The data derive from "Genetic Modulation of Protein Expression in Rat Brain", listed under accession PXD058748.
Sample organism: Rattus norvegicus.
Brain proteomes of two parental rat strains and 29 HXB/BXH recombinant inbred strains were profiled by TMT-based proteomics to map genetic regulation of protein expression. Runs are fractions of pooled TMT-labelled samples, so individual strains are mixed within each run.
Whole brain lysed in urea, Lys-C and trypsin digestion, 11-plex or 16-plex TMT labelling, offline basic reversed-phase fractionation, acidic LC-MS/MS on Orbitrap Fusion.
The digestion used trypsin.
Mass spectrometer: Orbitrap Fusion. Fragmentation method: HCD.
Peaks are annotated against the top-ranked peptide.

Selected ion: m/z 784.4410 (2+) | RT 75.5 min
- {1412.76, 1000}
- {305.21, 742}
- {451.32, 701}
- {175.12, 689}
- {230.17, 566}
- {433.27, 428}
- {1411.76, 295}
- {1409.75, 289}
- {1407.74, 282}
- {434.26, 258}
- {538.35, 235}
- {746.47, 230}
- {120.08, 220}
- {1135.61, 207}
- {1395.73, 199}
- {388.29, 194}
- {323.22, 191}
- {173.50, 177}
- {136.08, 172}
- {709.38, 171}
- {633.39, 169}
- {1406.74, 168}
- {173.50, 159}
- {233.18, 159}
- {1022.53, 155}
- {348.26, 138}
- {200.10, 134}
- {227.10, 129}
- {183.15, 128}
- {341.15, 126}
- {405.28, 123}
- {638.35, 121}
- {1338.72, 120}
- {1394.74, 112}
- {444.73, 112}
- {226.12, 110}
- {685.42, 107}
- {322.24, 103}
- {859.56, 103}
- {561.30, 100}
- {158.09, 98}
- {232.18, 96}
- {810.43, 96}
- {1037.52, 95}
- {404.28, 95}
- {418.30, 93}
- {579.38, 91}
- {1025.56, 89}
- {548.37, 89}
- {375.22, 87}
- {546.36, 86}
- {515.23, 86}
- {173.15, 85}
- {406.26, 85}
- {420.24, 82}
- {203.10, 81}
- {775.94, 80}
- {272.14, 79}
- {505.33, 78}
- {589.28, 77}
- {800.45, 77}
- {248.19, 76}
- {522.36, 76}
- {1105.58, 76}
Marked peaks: 175.12 (y1), 1022.53 (y9), 1135.61 (y10), 433.27 (b1), 546.36 (b2), 633.39 (b3), 746.47 (b4), 859.56 (b5), 158.09 (y1-17), 272.14 (y2-17), 405.28 (a1), 775.94 (parent-17^2), 305.21 (intact tag)
Peptide call: [TMTpro]-QLSLLTTMSNR
Posterior probability: 99%
Lower-ranked matches: none
PTMs: a TMTpro tag on the N-terminus
Molecular formula: C60[13C]7H119N17[15N]2O21S
Calculated monoisotopic mass: 1566.8724 Da
Bond coverage: 6 of 10
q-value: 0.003
Source protein: Vitamin D-binding protein (Gc, A0A8I5ZW66)
Species: Rattus norvegicus
Measured neutral mass: 1566.867 Da